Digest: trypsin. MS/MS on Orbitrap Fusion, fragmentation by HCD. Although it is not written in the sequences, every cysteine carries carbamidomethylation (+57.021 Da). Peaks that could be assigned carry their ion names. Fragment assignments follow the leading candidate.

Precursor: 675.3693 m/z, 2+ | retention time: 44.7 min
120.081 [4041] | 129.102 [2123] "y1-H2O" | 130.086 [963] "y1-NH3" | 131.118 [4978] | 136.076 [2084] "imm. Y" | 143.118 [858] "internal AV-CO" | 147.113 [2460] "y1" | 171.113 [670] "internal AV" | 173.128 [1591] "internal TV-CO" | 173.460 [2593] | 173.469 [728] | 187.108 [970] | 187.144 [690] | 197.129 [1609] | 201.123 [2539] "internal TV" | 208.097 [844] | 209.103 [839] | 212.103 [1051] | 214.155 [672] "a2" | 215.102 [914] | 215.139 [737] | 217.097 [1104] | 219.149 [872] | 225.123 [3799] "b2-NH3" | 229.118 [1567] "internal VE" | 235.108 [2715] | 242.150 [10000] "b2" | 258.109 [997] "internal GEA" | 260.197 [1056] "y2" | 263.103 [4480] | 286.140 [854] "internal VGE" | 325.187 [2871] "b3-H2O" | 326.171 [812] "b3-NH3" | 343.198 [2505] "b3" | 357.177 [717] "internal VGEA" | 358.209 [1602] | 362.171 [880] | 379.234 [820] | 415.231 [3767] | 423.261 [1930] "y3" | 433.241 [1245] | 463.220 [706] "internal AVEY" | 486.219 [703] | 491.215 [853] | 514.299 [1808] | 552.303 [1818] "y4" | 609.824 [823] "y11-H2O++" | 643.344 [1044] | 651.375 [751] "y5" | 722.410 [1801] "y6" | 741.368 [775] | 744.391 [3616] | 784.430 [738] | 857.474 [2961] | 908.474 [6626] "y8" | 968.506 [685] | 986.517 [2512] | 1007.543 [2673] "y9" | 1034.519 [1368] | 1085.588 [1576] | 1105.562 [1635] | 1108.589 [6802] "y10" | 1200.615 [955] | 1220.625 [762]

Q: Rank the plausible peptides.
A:
* LQTVGEAVEYIK: confident, 99%